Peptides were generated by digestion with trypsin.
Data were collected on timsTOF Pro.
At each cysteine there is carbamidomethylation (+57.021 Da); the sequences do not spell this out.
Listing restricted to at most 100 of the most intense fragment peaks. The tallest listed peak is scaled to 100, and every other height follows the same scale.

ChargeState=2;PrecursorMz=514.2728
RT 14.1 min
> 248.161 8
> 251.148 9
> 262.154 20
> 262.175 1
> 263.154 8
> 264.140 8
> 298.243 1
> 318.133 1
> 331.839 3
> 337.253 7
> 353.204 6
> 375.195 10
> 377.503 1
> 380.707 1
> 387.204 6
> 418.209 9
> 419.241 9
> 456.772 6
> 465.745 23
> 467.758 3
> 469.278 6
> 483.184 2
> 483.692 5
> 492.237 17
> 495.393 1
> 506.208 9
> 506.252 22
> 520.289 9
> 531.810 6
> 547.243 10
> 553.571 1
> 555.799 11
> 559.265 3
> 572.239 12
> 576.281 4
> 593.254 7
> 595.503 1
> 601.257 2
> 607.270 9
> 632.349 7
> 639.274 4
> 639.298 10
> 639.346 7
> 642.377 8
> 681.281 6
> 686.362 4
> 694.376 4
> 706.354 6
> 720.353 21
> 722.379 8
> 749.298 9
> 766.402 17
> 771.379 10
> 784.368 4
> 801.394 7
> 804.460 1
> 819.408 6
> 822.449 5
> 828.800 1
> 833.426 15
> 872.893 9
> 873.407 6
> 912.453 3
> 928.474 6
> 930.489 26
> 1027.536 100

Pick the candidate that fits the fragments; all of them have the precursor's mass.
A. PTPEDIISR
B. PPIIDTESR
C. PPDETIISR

B
Ion types: b and y; matched: 4 for A, 8 for B and 5 for C.

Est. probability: 99%
Peaks accounted for:
1027.536 precursor
930.489 y8
465.745 y8++
720.353 y6
262.154 y2
492.237 y4
766.402 b7
833.426 y7
607.270 y5